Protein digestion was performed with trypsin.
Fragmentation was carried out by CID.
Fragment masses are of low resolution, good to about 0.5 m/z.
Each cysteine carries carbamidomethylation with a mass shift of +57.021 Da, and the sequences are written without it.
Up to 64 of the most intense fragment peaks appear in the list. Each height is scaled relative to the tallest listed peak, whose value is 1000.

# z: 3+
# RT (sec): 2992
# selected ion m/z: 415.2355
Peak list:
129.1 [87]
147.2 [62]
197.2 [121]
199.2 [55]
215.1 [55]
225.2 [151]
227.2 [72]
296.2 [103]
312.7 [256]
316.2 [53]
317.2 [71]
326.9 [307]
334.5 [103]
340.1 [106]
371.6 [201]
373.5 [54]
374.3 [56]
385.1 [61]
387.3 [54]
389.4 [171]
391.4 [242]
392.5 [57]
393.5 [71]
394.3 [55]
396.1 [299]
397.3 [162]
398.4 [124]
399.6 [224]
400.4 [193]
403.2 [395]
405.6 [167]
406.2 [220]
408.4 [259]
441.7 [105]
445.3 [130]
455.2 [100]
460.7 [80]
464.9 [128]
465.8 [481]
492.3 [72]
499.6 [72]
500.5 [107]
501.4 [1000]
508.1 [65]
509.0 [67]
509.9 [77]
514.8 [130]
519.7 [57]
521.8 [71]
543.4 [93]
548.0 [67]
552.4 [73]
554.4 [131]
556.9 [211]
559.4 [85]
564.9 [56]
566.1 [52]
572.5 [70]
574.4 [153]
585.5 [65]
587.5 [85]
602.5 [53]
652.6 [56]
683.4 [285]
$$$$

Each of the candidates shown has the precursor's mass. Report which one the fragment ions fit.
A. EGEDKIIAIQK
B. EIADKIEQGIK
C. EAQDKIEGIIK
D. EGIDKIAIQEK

It's B: EIADKIEQGIK.

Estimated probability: 99%
Annotated peaks: 129.1 -> y1-H2O, 147.2 -> y1, 225.2 -> b2-H2O, 296.2 -> b3-H2O, 317.2 -> y3, 326.9 -> b6-H2O++, 391.4 -> b7-H2O++, 408.4 -> y7++, 445.3 -> y4, 465.8 -> y8++, 501.4 -> y9++, 574.4 -> y5